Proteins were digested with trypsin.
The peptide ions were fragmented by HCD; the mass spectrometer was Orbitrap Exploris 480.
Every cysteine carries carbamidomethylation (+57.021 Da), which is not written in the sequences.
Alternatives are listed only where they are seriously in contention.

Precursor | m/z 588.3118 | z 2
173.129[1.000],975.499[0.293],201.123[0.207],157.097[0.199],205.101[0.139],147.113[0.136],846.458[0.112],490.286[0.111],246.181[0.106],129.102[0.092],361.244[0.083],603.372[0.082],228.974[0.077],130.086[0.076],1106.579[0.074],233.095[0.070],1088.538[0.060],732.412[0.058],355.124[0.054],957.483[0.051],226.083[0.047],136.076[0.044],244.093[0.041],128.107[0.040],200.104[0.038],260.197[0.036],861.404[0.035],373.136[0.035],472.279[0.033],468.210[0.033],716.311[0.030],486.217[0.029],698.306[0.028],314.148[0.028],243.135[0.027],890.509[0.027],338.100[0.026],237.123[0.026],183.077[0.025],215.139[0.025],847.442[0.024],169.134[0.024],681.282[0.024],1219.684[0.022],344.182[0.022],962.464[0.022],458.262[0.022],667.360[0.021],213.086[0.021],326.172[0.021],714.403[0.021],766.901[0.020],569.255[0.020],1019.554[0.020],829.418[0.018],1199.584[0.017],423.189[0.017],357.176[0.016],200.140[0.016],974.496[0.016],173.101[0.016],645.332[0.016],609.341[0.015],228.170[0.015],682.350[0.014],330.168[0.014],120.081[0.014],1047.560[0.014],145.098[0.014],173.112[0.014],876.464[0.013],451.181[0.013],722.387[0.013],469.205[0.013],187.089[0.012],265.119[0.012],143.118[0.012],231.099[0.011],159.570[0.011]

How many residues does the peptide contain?
10 amino acid residues.

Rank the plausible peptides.
SIENEIETLK
How sure: high

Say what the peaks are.
129.102  y1-H2O
130.086  y1-NH3
147.113  y1
173.129  a2
201.123  b2
213.086  int ET-H2O
215.139  int TL
226.083  int EN-H2O
231.099  int ET
243.135  int IE
244.093  int EN
260.197  y2
326.172  int IET-H2O
330.168  b3
344.182  int IET
355.124  int ENE-H2O
357.176  int IEN
361.244  y3
373.136  int ENE
472.279  y4-H2O
486.217  int IENE
490.286  y4
603.372  y5
714.403  y6-H2O
732.412  y6
846.458  y7
957.483  y8-H2O
975.499  y8

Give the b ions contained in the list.
b2 and b3.